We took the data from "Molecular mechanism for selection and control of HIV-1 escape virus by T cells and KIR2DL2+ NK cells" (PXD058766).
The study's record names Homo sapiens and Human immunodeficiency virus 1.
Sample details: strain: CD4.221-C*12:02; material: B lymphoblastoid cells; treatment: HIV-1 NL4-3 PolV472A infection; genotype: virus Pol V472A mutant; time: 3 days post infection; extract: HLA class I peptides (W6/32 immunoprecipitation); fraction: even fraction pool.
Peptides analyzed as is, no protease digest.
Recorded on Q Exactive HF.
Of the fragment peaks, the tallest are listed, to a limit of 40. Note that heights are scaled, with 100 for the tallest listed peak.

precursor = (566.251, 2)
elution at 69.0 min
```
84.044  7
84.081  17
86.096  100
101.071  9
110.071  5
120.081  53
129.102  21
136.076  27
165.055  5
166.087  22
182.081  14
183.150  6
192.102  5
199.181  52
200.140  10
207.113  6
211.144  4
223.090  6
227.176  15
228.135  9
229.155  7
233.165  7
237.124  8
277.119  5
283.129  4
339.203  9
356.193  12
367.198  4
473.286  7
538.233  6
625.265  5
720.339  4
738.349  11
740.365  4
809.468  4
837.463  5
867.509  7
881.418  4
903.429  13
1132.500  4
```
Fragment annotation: 166.087 is y1 | 881.418 is y7 | 277.119 is y2-H2O | 223.090 is a2 | 84.044 is imm E-H2O | 86.096 is imm L/I | 120.081 is imm F
Shortlist: {"FCMDRALEF": "55%", "FEVMMQEAF": "5%", "none of these": "40%"}
Precursor neutral mass: 1130.487 Da